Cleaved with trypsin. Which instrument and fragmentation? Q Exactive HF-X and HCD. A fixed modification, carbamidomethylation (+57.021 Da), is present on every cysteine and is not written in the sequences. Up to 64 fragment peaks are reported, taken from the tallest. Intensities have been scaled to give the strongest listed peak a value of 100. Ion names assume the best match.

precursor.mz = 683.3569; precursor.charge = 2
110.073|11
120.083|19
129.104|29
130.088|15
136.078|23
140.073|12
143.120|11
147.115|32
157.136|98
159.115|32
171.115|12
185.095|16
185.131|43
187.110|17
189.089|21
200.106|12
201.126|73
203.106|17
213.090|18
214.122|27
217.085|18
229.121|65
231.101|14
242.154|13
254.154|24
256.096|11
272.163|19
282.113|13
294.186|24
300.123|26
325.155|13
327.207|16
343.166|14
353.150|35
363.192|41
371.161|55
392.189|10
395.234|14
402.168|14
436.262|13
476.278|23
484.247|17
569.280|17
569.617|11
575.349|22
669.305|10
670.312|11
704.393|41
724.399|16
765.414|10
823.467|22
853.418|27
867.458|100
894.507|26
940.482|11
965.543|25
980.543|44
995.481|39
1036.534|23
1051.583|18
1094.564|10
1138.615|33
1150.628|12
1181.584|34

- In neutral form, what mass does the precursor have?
  The m/z less the proton mass (1.00728), all multiplied by 2, is 1364.699 Da.

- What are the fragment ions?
  147.115 y1 +K
294.186 y2 +F
436.262 y4 +AA
995.481 y9
1181.584 y11 +SV
185.131 b2 +AI
272.163 b3 +S
129.104 y1-H2O
130.088 y1-NH3
254.154 b3-H2O
157.136 a2
120.083 immonium F

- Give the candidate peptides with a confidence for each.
  1. AISVDDTDIAAFK, near certain, 99%

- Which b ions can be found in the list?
  b2 and b3.

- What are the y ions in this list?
  y1, y2, y4, y9 and y11.